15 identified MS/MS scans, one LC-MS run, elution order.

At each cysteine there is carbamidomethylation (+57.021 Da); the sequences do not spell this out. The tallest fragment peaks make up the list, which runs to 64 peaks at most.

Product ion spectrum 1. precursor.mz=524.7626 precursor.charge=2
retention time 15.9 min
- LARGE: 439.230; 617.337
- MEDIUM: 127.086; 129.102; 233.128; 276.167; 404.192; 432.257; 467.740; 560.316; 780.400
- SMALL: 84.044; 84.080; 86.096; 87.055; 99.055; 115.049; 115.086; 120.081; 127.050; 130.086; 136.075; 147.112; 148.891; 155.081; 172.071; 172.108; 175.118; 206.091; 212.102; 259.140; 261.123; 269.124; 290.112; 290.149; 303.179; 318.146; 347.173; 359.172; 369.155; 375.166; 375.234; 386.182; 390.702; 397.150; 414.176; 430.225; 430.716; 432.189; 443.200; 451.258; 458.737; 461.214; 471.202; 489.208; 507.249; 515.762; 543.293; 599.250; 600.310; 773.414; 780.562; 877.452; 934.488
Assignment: GGGPYGQGVTR
Confidence: firm, 99%
Formula: C44H69N15O15
Monoisotopic mass: 1047.5098 Da
Matched intensity: 84%
What each peak is: immonium Q-NH3 = 84.044 | a2+ = 87.055 | b2+ = 115.049 | int(GP-CO) = 127.086 | immonium Y = 136.075 | int(GP) = 155.081 | b3+ = 172.071 | y1+ = 175.118 | int(GGP) = 212.102 | int(PY-CO) = 233.128 | y2-NH3+ = 259.140 | int(PY) = 261.123 | b4+ = 269.124 | y2+ = 276.167 | int(GPY) = 318.146 | int(GGPY) = 375.166 | y3+ = 375.234 | y7++ = 390.702 | a5+ = 404.192 | b5-H2O+ = 414.176 | y8-H2O++ = 430.225 | y8-NH3++ = 430.716 | b5+ = 432.189 | y4+ = 432.257 | y8++ = 439.230 | y9-H2O++ = 458.737 | a6+ = 461.214 | y9++ = 467.740 | b6-H2O+ = 471.202 | b6+ = 489.208 | parent-H2O++ = 515.762 | y5-NH3+ = 543.293 | y5+ = 560.316 | b7-H2O+ = 599.250 | y6-NH3+ = 600.310 | y6+ = 617.337 | y7+ = 780.400 | y8+ = 877.452

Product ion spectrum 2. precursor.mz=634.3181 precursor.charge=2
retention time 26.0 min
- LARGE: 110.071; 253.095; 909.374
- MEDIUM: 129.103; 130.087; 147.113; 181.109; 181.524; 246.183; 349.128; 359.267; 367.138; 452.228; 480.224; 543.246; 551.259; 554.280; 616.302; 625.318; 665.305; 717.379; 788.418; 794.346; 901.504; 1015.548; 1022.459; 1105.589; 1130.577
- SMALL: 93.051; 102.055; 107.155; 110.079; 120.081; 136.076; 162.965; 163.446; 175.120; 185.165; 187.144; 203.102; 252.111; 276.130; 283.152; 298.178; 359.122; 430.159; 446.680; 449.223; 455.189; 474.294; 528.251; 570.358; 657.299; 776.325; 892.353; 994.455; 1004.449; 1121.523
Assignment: HDNIANEDIVK
Confidence: firm, 99%
Formula: C53H86N16O20
Monoisotopic mass: 1266.6204 Da
Matched intensity: 78%
What each peak is: immonium E = 102.055 | immonium H = 110.071 | y1-H2O+ = 129.103 | y1-NH3+ = 130.087 | y1+ = 147.113 | y2+ = 246.183 | b2+ = 253.095 | b3-H2O+ = 349.128 | int(NED) = 359.122 | y3+ = 359.267 | b3+ = 367.138 | int(ANED) = 430.159 | b8-NH3++ = 446.680 | a4+ = 452.228 | b8++ = 455.189 | y4+ = 474.294 | b4+ = 480.224 | b5+ = 551.259 | parent-H2O++ = 625.318 | b6+ = 665.305 | y6+ = 717.379 | y7+ = 788.418 | b7+ = 794.346 | b8-NH3+ = 892.353 | y8+ = 901.504 | b8+ = 909.374 | b9-H2O+ = 1004.449 | y9+ = 1015.548 | b9+ = 1022.459 | b10+ = 1121.523 | y10+ = 1130.577

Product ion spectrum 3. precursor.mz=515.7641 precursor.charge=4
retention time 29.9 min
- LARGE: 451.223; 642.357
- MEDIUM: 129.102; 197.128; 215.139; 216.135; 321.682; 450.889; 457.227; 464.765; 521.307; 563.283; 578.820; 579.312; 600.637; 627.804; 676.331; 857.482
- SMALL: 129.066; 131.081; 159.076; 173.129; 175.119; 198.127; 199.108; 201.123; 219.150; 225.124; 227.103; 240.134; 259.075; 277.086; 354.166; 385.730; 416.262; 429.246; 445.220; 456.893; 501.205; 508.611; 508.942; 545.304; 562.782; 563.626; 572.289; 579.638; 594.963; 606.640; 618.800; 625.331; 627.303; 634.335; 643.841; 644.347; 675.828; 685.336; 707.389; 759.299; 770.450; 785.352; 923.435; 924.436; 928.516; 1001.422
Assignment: EIEM(+15.99)QKEDLASKPEQIR
Confidence: firm, 99%
Formula: C86H146N24O32S
Monoisotopic mass: 2059.0256 Da
Matched intensity: 48%
What each peak is: int(AS-CO) = 131.081 | int(AS) = 159.076 | y1+ = 175.119 | int(PE-CO) = 199.108 | a2+ = 215.139 | int(SK) = 216.135 | b2-H2O+ = 225.124 | int(PE) = 227.103 | int(EM(+15.99)-H2O) = 259.075 | int(EM(+15.99)) = 277.086 | y5++ = 321.682 | b3-H2O+ = 354.166 | y6++ = 385.730 | y3+ = 416.262 | y7++ = 429.246 | y8++ = 464.765 | b4-H2O+ = 501.205 | y9++ = 521.307 | y4+ = 545.304 | y14+++ = 563.626 | y10++ = 578.820 | y15+++ = 606.640 | y5-NH3+ = 625.331 | y11-H2O++ = 634.335 | y5+ = 642.357 | y12++ = 707.389 | y6+ = 770.450 | y7+ = 857.482 | y8+ = 928.516 | b8-H2O+ = 1001.422

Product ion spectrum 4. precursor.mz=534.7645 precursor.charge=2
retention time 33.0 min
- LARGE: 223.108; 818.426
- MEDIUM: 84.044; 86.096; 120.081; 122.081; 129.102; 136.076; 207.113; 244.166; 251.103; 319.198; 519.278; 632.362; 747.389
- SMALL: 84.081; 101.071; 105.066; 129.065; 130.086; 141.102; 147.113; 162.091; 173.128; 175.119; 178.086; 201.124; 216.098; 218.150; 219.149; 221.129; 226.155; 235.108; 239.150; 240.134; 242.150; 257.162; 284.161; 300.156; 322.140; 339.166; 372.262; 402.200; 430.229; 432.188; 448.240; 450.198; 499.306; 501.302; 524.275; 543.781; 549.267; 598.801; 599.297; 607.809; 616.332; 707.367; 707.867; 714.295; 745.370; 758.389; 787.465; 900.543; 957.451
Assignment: SYADIAETAK
Confidence: firm, 99%
Formula: C46H73N11O18
Monoisotopic mass: 1067.5135 Da
Matched intensity: 55%
What each peak is: immonium E-H2O = 84.044 | immonium K-NH3 = 84.081 | immonium L/I = 86.096 | y1-H2O+ = 129.102 | y1-NH3+ = 130.086 | immonium Y = 136.076 | y1+ = 147.113 | y2-NH3+ = 201.124 | y2+ = 218.150 | a2+ = 223.108 | b2+ = 251.103 | int(ADI) = 300.156 | y3+ = 319.198 | b3+ = 322.140 | y4-H2O+ = 430.229 | y4+ = 448.240 | y5+ = 519.278 | y6+ = 632.362 | y7+ = 747.389 | y8+ = 818.426
Likely interfering peptide: FSSQVATSIQKPDEDEKPK, charge 4, m/z 534.27; its peaks: b2+ = 235.108 | y2+ = 244.166 | y3+ = 372.262 | b4+ = 450.198 | y4+ = 501.302 | b5+ = 549.267 | y5+ = 616.332 | y6+ = 745.370 | y8+ = 957.451

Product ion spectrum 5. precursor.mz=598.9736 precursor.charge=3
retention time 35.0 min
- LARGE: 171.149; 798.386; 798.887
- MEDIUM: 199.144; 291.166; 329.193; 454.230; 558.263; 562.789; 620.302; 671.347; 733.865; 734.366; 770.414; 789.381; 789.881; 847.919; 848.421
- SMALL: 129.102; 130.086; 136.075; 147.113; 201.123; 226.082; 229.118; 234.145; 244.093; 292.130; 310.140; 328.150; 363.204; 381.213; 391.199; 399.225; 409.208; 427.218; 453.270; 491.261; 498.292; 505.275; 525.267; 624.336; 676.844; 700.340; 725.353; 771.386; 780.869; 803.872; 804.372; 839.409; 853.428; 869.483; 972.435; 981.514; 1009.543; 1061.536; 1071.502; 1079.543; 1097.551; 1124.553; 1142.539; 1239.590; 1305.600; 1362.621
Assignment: VVENIDDRTQVAYGSK at M+1
Confidence: good, 90%
Formula: C76H124N22O28
Monoisotopic mass: 1792.8955 Da
Matched intensity: 72%
What each peak is: y1-H2O+ = 129.102 | y1-NH3+ = 130.086 | immonium Y = 136.075 | y1+ = 147.113 | a2+ = 171.149 | b2+ = 199.144 | int(VE-CO) = 201.123 | int(EN-H2O) = 226.082 | int(VE) = 229.118 | y2+ = 234.145 | int(EN) = 244.093 | y3+ = 291.166 | int(AYG) = 292.130 | int(VAYG) = 391.199 | y4+ = 454.230 | y9++ = 505.275 | y5+ = 525.267 | y10++ = 562.789 | y11++ = 620.302 | y6+ = 624.336 | y12++ = 676.844 | y13-NH3++ = 725.353 | y13++ = 733.865 | y13++ 13C = 734.366 | y14-H2O++ = 789.381 | y14-NH3++ = 789.881 | y14++ = 798.386 | y14++ 13C = 798.887 | y15-NH3++ = 839.409 | y15++ = 847.919 | y15++ 13C = 848.421 | y9+ = 1009.543 | y11+ = 1239.590

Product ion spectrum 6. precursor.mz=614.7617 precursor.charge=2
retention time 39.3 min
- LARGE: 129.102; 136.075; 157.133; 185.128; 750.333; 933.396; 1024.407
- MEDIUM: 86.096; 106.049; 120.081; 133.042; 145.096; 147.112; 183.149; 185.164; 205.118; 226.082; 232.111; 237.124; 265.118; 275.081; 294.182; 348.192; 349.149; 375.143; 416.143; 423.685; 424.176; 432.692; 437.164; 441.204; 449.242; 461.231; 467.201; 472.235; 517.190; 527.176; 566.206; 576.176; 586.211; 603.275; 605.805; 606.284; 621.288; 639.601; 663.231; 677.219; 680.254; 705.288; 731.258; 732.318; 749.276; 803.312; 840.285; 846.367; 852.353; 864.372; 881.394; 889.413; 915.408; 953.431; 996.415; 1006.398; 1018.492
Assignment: LAYTGDENCVS
Confidence: firm, 99%
Formula: C50H77N13O21S
Monoisotopic mass: 1227.5078 Da
Matched intensity: 49%
What each peak is: immonium L/I = 86.096 | y1+ = 106.049 | immonium C(cam) = 133.042 | immonium Y = 136.075 | a2+ = 157.133 | b2+ = 185.128 | y2+ = 205.118 | int(YT-CO) = 237.124 | int(YT) = 265.118 | int(NC) = 275.081 | b3+ = 348.192 | int(GDEN) = 416.143 | int(YTGD) = 437.164 | b4+ = 449.242 | b6-H2O+ = 603.275 | b6+ = 621.288 | b7-H2O+ = 732.318 | b7+ = 750.333 | b8-H2O+ = 846.367 | b8+ = 864.372 | a9+ = 996.415 | b9-H2O+ = 1006.398 | b9+ = 1024.407

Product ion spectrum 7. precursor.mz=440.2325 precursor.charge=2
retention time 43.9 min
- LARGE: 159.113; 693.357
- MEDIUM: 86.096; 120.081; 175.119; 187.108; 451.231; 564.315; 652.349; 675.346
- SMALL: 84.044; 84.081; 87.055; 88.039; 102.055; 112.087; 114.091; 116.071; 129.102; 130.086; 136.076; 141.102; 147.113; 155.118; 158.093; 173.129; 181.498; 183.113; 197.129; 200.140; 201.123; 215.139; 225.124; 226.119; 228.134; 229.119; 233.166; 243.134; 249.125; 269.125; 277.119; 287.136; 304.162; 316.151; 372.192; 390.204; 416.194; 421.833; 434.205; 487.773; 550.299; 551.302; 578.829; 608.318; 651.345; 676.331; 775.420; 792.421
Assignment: SVELFER
Confidence: firm, 99%
Formula: C39H62N10O13
Monoisotopic mass: 878.4498 Da
Matched intensity: 80%
What each peak is: immonium E-H2O = 84.044 | immonium L/I = 86.096 | immonium E = 102.055 | immonium R-NH3 = 112.087 | immonium F = 120.081 | y1-NH3+ = 158.093 | a2+ = 159.113 | y1+ = 175.119 | b2+ = 187.108 | int(VE-CO) = 201.123 | int(EL-CO) = 215.139 | int(EL-H2O) = 225.124 | int(VE) = 229.119 | int(EL) = 243.134 | int(FE-CO) = 249.125 | int(FE) = 277.119 | y2-NH3+ = 287.136 | y2+ = 304.162 | b3+ = 316.151 | int(ELF-H2O) = 372.192 | int(ELF) = 390.204 | y3-NH3+ = 434.205 | y3+ = 451.231 | y4+ = 564.315 | y5-H2O+ = 675.346 | y5-NH3+ = 676.331 | y5+ = 693.357 | y6+ = 792.421

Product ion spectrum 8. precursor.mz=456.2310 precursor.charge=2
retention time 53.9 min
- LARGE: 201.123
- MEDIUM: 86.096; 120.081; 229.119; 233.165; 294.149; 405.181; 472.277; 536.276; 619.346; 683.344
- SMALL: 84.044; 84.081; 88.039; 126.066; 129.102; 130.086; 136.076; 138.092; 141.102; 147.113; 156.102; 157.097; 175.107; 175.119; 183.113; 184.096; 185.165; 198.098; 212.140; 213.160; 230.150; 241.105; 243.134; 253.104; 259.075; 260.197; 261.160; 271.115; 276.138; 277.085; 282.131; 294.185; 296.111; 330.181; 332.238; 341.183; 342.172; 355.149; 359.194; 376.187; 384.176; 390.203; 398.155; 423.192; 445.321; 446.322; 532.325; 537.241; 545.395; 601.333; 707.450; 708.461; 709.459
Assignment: DLFLEM(+15.99)K
Confidence: firm, 99%
Formula: C41H66N8O13S
Monoisotopic mass: 910.4470 Da
Matched intensity: 82%
What each peak is: immonium E-H2O = 84.044 | immonium K-NH3 = 84.081 | immonium L/I = 86.096 | a1+ = 88.039 | immonium F = 120.081 | y1-H2O+ = 129.102 | y1-NH3+ = 130.086 | y1+ = 147.113 | a2+ = 201.123 | b2+ = 229.119 | y2-CH4SO+ = 230.150 | int(LF-CO) = 233.165 | int(LE) = 243.134 | int(EM(+15.99)-H2O) = 259.075 | int(LF) = 261.160 | y2-H2O+ = 276.138 | int(EM(+15.99)) = 277.085 | y2+ = 294.149 | y5++ = 342.172 | y3-CH4SO+ = 359.194 | b3+ = 376.187 | y6-NH3++ = 390.203 | y3-H2O+ = 405.181 | y3+ = 423.192 | y4-CH4SO+ = 472.277 | y4+ = 536.276 | int(FLEM(+15.99)) = 537.241 | y5-CH4SO+ = 619.346 | y5+ = 683.344

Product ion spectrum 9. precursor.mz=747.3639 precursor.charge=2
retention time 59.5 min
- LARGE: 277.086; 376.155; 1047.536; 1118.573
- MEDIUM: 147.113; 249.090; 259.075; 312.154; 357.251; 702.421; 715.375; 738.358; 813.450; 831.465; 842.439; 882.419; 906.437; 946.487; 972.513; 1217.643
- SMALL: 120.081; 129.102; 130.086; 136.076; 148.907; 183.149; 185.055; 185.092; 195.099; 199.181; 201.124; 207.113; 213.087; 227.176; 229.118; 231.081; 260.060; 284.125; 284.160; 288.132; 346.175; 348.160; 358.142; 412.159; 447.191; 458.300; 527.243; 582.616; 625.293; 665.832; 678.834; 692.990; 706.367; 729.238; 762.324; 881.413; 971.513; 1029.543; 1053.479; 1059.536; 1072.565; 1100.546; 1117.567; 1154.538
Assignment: M(+15.99)EVATDEPFTPIK
Confidence: firm, 99%
Formula: C66H104N14O23S
Monoisotopic mass: 1492.7119 Da
Matched intensity: 69%
What each peak is: immonium F = 120.081 | y1-H2O+ = 129.102 | y1-NH3+ = 130.086 | y1+ = 147.113 | int(EV-CO) = 201.124 | b2-CH4SO+ = 213.087 | int(EV) = 229.118 | a2+ = 249.090 | b2-H2O+ = 259.075 | b2+ = 277.086 | b3-CH4SO+ = 312.154 | int(PFT) = 346.175 | a3+ = 348.160 | y3+ = 357.251 | b3-H2O+ = 358.142 | b3+ = 376.155 | b4+ = 447.191 | y4+ = 458.300 | y6+ = 702.421 | parent-H2O++ = 738.358 | y7-H2O+ = 813.450 | y7+ = 831.465 | y8+ = 946.487 | y9+ = 1047.536 | y10+ = 1118.573 | y11+ = 1217.643

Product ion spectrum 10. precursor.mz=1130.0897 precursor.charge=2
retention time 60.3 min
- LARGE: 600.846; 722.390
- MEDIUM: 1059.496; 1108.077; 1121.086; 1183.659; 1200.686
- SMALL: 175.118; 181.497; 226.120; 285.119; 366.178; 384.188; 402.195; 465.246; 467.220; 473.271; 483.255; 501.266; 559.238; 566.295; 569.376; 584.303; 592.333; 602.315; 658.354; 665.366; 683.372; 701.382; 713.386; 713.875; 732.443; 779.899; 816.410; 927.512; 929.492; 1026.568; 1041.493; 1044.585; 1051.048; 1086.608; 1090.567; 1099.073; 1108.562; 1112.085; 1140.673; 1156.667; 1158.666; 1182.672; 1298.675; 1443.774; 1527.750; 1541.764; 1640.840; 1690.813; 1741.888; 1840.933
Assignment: GTGSVVTVDQDPNTRYPVVVR
Confidence: firm, 99%
Formula: C97H159N29O33
Monoisotopic mass: 2258.1655 Da
Matched intensity: 88%
What each peak is: y1+ = 175.118 | b4-H2O+ = 285.119 | b5-H2O+ = 384.188 | b5+ = 402.195 | a6+ = 473.271 | b6-H2O+ = 483.255 | b6+ = 501.266 | y5+ = 569.376 | b7-H2O+ = 584.303 | y10-NH3++ = 592.333 | y10++ = 600.846 | b7+ = 602.315 | y11++ = 658.354 | b8-H2O+ = 683.372 | b8+ = 701.382 | y12-H2O++ = 713.386 | y12-NH3++ = 713.875 | y12++ = 722.390 | y6+ = 732.443 | y13++ = 779.899 | b9+ = 816.410 | y16++ = 929.492 | b11-H2O+ = 1041.493 | y19++ = 1051.048 | b11+ = 1059.496 | y9-NH3+ = 1086.608 | parent-H2O++ = 1121.086 | y10-H2O+ = 1182.672 | y10-NH3+ = 1183.659 | y10+ = 1200.686 | y11-NH3+ = 1298.675 | y12+ = 1443.774 | b15+ = 1527.750 | y13-NH3+ = 1541.764 | y14-NH3+ = 1640.840 | b16+ = 1690.813 | y15-NH3+ = 1741.888 | y16-NH3+ = 1840.933

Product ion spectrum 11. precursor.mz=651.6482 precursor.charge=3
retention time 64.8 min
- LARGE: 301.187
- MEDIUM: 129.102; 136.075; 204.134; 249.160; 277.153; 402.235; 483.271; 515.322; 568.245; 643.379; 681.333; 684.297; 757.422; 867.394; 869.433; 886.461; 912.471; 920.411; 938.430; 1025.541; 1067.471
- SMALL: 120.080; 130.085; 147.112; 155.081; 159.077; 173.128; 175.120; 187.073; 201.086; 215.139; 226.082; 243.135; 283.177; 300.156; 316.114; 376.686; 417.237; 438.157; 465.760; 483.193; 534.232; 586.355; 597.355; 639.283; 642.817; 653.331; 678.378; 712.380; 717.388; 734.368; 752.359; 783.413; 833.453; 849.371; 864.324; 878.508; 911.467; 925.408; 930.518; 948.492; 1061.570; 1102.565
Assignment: IGYSM(+15.99)LADAEENGAITPGK
Confidence: firm, 99%
Formula: C83H133N21O31S
Monoisotopic mass: 1951.9197 Da
Matched intensity: 63%
What each peak is: y1-H2O+ = 129.102 | y1-NH3+ = 130.085 | immonium Y = 136.075 | y1+ = 147.112 | int(PG) = 155.081 | int(AD-CO) = 159.077 | int(AD) = 187.073 | int(AE) = 201.086 | y2+ = 204.134 | int(IT) = 215.139 | y5-H2O++ = 249.160 | y3-H2O+ = 283.177 | int(LAD) = 300.156 | y3+ = 301.187 | int(DAE) = 316.114 | y4+ = 402.235 | y5+ = 515.322 | b5+ = 568.245 | y6+ = 586.355 | y7+ = 643.379 | a6+ = 653.331 | b6+ = 681.333 | b7+ = 752.359 | y8+ = 757.422 | b8-H2O+ = 849.371 | b8+ = 867.394 | y9-NH3+ = 869.433 | y9+ = 886.461 | b9+ = 938.430 | b10+ = 1067.471

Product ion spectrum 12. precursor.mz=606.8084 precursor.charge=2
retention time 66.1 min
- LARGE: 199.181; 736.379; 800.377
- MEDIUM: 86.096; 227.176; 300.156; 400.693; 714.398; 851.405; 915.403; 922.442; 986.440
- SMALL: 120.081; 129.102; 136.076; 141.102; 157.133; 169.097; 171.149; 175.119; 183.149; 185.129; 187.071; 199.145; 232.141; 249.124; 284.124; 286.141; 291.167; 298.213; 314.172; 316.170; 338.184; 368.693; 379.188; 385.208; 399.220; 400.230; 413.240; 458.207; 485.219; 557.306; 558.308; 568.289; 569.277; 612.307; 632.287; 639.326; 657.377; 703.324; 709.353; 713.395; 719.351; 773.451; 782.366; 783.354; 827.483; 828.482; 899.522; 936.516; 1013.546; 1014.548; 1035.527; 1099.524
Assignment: LLADPAFM(+15.99)YR
Confidence: firm, 99%
Formula: C56H85N13O15S
Monoisotopic mass: 1211.6009 Da
Matched intensity: 84%
What each peak is: immonium L/I = 86.096 | immonium F = 120.081 | immonium Y = 136.076 | int(PA-CO) = 141.102 | int(LA-CO) = 157.133 | int(PA) = 169.097 | y1+ = 175.119 | int(LA) = 185.129 | int(AD) = 187.071 | a2+ = 199.181 | b2+ = 227.176 | int(ADP) = 284.124 | b3+ = 298.213 | int(LAD) = 300.156 | y2+ = 338.184 | y6-CH4SO++ = 368.693 | y6++ = 400.693 | b4+ = 413.240 | y7++ = 458.207 | y3+ = 485.219 | y4-CH4SO+ = 568.289 | y4+ = 632.287 | y5-CH4SO+ = 639.326 | y5+ = 703.324 | y6-CH4SO+ = 736.379 | y6-NH3+ = 783.354 | y6+ = 800.377 | y7-CH4SO+ = 851.405 | y7+ = 915.403 | y8-CH4SO+ = 922.442 | y8+ = 986.440 | y9-CH4SO+ = 1035.527 | y9+ = 1099.524
Likely interfering peptide: VVDALGVPIDGR, charge 2, m/z 605.84; its peaks: b2+ = 199.145 | y2+ = 232.141 | b3+ = 314.172 | b4+ = 385.208 | y5+ = 557.306 | y7+ = 713.395

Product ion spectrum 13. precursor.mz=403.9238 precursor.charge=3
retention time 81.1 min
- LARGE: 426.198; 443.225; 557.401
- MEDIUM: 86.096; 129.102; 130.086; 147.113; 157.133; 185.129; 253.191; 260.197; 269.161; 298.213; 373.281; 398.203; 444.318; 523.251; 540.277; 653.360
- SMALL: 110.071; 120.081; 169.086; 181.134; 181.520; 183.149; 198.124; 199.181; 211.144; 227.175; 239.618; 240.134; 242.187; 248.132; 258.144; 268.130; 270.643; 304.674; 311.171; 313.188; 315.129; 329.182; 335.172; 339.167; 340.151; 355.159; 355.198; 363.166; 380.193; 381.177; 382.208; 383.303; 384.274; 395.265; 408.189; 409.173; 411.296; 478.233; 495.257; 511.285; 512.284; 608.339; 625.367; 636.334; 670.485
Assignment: KEANPLLALLK
Confidence: firm, 99%
Formula: C56H100N14O15
Monoisotopic mass: 1208.7493 Da
Matched intensity: 85%
What each peak is: immonium L/I = 86.096 | y1-H2O+ = 129.102 | y1-NH3+ = 130.086 | y1+ = 147.113 | int(LA-CO) = 157.133 | int(PL-CO) = 183.149 | int(LA) = 185.129 | int(LL-CO) = 199.181 | int(PL) = 211.144 | int(LL) = 227.175 | b2-H2O+ = 240.134 | y2-H2O+ = 242.187 | b2+ = 258.144 | y2+ = 260.197 | b5++ = 270.643 | int(LLA) = 298.213 | b3-H2O+ = 311.171 | int(EAN) = 315.129 | b3+ = 329.182 | y3+ = 373.281 | y7++ = 384.274 | int(PLLA) = 395.265 | int(LLAL) = 411.296 | b4-NH3+ = 426.198 | b4+ = 443.225 | y4+ = 444.318 | a5+ = 512.284 | b5-NH3+ = 523.251 | b5+ = 540.277 | y5+ = 557.401 | a6+ = 625.367 | b6-NH3+ = 636.334 | b6+ = 653.360 | y6+ = 670.485

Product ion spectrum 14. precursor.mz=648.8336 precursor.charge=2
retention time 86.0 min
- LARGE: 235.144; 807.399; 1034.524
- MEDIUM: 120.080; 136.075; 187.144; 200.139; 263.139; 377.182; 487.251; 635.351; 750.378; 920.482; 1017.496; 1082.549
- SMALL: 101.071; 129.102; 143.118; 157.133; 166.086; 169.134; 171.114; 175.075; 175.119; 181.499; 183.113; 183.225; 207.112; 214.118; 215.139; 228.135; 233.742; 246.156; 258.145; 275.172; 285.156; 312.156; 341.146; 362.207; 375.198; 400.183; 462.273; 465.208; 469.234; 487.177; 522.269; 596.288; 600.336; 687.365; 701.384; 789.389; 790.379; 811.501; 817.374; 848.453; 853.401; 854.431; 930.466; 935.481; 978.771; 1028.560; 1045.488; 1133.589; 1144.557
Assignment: YVNIGDIFEAR
Confidence: firm, 99%
Formula: C59H89N15O18
Monoisotopic mass: 1295.6510 Da
Matched intensity: 73%
What each peak is: immonium F = 120.080 | immonium Y = 136.075 | int(IG-CO) = 143.118 | int(IG) = 171.114 | y1+ = 175.119 | int(NI-CO) = 200.139 | int(VN) = 214.118 | int(NI) = 228.135 | a2+ = 235.144 | y2+ = 246.156 | b2+ = 263.139 | int(NIG) = 285.156 | y3+ = 375.198 | b3+ = 377.182 | int(NIGD) = 400.183 | y4+ = 522.269 | y5+ = 635.351 | y6+ = 750.378 | y7-H2O+ = 789.389 | y7-NH3+ = 790.379 | y7+ = 807.399 | y8+ = 920.482 | y9-NH3+ = 1017.496 | y9+ = 1034.524 | y10+ = 1133.589
Likely interfering peptide: TIFSFTLPDQK, charge 2, m/z 648.84; its peaks: b2+ = 215.139 | y2+ = 275.172 | b3+ = 362.207 | y4+ = 487.251 | y5+ = 600.336 | y6+ = 701.384 | y7+ = 848.453 | y8+ = 935.481 | y9+ = 1082.549

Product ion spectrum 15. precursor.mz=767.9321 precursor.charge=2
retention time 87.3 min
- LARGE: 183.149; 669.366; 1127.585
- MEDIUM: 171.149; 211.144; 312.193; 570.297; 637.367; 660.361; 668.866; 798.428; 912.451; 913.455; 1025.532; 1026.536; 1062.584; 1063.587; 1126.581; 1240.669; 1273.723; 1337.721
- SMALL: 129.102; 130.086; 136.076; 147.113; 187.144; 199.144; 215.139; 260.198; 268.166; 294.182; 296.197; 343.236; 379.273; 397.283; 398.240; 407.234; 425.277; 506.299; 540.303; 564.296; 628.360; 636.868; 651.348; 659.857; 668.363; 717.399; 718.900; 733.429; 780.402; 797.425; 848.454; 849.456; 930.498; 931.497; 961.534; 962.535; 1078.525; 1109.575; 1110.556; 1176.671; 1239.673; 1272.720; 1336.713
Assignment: VVPITLDQVYM(+15.99)LK
Confidence: firm, 99%
Formula: C71H119N15O20S
Monoisotopic mass: 1533.8477 Da
Matched intensity: 47%
What each peak is: y1-H2O+ = 129.102 | y1-NH3+ = 130.086 | immonium Y = 136.076 | y1+ = 147.113 | a2+ = 171.149 | b2+ = 199.144 | y2+ = 260.198 | int(PIT-H2O) = 294.182 | b3+ = 296.197 | int(PIT) = 312.193 | y3-CH4SO+ = 343.236 | y3+ = 407.234 | int(PITL) = 425.277 | y4-CH4SO+ = 506.299 | int(PITLD) = 540.303 | y4+ = 570.297 | y11-CH4SO++ = 636.868 | y11-H2O++ = 659.857 | y11-NH3++ = 660.361 | int(PITLDQ) = 668.363 | y11++ = 668.866 | y5+ = 669.366 | y6-CH4SO+ = 733.429 | y6-NH3+ = 780.402 | y6+ = 797.425 | y7-CH4SO+ = 848.454 | y7+ = 912.451 | y8-CH4SO+ = 961.534 | y8+ = 1025.532 | y9-CH4SO+ = 1062.584 | y9+ = 1126.581 | y10+ = 1239.673 | y11-CH4SO+ = 1272.720 | y11+ = 1336.713

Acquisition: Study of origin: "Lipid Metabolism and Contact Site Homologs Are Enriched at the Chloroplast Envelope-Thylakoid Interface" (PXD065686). The sample material stems from Lathyrus oleraceus. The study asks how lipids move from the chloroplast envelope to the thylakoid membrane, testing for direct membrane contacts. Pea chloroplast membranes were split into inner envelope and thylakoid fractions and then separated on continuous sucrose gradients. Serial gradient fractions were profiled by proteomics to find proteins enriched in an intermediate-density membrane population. Experimental condition: material: chloroplast membrane fraction; extract: sucrose gradient membrane fraction, in-gel tryptic digest. The proteins underwent trypsin digestion. The mass spectrometer used for acquisition was Orbitrap Eclipse.